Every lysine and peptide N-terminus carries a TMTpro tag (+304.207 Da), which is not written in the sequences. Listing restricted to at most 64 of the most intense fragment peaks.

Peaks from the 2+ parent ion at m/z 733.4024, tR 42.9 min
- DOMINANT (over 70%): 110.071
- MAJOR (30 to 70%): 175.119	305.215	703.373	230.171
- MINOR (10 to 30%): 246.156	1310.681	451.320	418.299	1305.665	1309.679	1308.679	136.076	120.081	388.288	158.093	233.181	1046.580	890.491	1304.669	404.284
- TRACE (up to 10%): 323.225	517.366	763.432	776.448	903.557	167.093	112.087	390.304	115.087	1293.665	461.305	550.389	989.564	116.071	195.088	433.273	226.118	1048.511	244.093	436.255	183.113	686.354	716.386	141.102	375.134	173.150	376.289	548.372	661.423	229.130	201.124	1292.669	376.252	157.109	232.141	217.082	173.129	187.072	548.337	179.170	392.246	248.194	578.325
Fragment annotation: y1 +R at 175.119; y2 +A at 246.156; y6 at 703.373; y9 +VMD at 1048.511; b1 +L at 418.299; b2 +V at 517.366; b4 +MD at 763.432; y1-H2O at 157.109; y1-NH3 at 158.093; y2-NH3 at 229.130; a1 at 390.304; internal-MDQ at 375.134; Imm-R-NH3 at 112.087; tag ion at 305.215
Candidates:
#1 LVMDQISEAR (99%)
Modified residues: only the fixed ones
Formula: C56[13C]7H109N15[15N]2O20S
Monoisotopic mass: 1464.7931 Da
Error: -1.9 ppm
Bond coverage: 5 of 9
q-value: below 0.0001
Protein: Histone deacetylase complex subunit SAP130 (SAP130, Q9H0E3)
Protein's organism: Homo sapiens
Residues the ladder does not order: M3-D4, Q5-E8

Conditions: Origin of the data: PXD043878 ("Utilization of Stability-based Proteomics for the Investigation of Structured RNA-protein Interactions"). This one is from Homo sapiens. Sample conditions: strain: LNCaP; material: nuclear lysate. The protease used was trypsin. Tandem mass spectra were obtained on Orbitrap Exploris 480 by means of HCD fragmentation.